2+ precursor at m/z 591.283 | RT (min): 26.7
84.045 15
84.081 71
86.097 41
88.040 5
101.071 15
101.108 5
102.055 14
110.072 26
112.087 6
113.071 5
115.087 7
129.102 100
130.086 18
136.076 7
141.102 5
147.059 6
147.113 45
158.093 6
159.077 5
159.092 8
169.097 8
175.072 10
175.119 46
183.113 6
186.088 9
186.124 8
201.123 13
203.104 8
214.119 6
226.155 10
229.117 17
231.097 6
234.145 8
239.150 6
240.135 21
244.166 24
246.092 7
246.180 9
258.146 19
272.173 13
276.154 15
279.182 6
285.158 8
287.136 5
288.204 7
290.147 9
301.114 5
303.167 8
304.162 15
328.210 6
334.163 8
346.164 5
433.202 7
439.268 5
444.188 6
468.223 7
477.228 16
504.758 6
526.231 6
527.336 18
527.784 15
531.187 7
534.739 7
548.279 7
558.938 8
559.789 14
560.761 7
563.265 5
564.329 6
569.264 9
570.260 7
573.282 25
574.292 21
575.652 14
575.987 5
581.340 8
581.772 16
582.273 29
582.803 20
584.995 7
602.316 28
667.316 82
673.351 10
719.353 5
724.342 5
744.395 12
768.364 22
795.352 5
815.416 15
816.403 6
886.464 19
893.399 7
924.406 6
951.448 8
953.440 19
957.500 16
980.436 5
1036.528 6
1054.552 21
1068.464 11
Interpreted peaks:
* 175.12 = y1 +R
* 304.16 = y2 +E
* 433.20 = y3 +E
* 570.26 = y4 +H
* 667.32 = y5 +P
* 334.16 = y5^2
* 768.36 = y6 +T
* 953.44 = y8 +GQ
* 477.23 = y8^2
* 1068.46 = y9 +D
* 534.74 = y9^2
* 229.12 = b2 +LD
* 158.09 = y1-NH3
* 287.14 = y2-NH3
* 468.22 = y8-H2O^2
* 526.23 = y9-NH3^2
* 201.12 = a2
* 258.15 = a3
* 582.27 = prec-H2O^2
* 301.11 = DGQ internal
* 84.05 = E-H2O immonium
* 86.10 = L/I immonium
* 88.04 = D immonium
* 101.07 = Q immonium
* 102.06 = E immonium
* 110.07 = H immonium
* 112.09 = R-NH3 immonium
Best candidate: LDGQTPHEER, 0.99
Modifications: none
Elemental formula: C48H76N16O19
Theoretical neutral mass: 1180.5473 Da
Backbone bonds with an ion: 8 of 9
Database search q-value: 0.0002
From protein: SWI/SNF-related matrix-associated actin-dependent regulator of chromatin subfamily A member 1 (SMARCA1, P28370)
Protein positions: 532-541
Organism: Homo sapiens
Precursor neutral mass: 1180.551 Da

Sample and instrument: In terms of species, the sample is from Homo sapiens. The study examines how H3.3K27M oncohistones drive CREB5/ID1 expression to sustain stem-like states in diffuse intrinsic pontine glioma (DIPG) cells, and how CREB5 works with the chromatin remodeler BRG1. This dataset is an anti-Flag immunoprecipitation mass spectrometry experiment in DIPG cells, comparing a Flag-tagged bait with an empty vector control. The sample was digested using trypsin. Acquired on Q Exactive HF with HCD.